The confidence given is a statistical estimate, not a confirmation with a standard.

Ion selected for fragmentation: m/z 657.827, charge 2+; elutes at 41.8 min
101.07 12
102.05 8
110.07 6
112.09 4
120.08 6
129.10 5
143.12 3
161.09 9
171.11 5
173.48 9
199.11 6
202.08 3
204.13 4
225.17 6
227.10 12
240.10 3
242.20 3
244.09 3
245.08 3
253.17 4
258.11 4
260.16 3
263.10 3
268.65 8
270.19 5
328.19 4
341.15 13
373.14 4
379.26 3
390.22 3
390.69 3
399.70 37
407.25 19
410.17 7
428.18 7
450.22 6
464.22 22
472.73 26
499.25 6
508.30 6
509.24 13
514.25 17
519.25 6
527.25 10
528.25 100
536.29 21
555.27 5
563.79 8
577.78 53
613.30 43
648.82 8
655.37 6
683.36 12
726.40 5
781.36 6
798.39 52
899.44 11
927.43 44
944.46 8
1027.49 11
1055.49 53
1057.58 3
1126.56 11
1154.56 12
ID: RLHEFDEQVAA 99%
PTMs: none | Chemical formula: C57H87N17O19 | Explained intensity: 77% | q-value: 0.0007 | Taxon: Homo sapiens | Measured neutral mass: 1313.639 Da | Order not shown by the fragments: R1-L2
Annotation:
101.07 12 immonium Q
102.05 8 immonium E
110.07 6 immonium H
112.09 4 immonium R-17
120.08 6 immonium F
129.10 5 none
143.12 3 internal VA-28
161.09 9 y2
171.11 5 internal VA
173.48 9 none
199.11 6 none
202.08 3 none
204.13 4 none
225.17 6 none
227.10 12 none
240.10 3 internal EQ-18
242.20 3 a2
244.09 3 none
245.08 3 internal DE
253.17 4 b2-17
258.11 4 internal EQ
260.16 3 y3
263.10 3 internal FD
268.65 8 none
270.19 5 b2
328.19 4 none
341.15 13 none
373.14 4 internal DEQ
379.26 3 a3
390.22 3 b3-17
390.69 3 b6-18^2
399.70 37 b6^2
407.25 19 b3
410.17 7 none
428.18 7 none
450.22 6 none
464.22 22 b7^2
472.73 26 none
499.25 6 y5-18
508.30 6 a4
509.24 13 none
514.25 17 none
519.25 6 b8-18^2
527.25 10 none
528.25 100 b8^2
536.29 21 b4
555.27 5 none
563.79 8 none
577.78 53 b9^2
613.30 43 b10^2
648.82 8 precursor-18^2
655.37 6 a5
683.36 12 b5
726.40 5 none
781.36 6 b6-17
798.39 52 b6
899.44 11 a7
927.43 44 b7
944.46 8 none
1027.49 11 a8
1055.49 53 b8
1057.58 3 none
1126.56 11 a9
1154.56 12 b9

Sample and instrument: The sample was taken from Homo sapiens. The peptides were measured without protease digestion. Tandem mass spectra were obtained on Orbitrap Fusion by means of HCD fragmentation.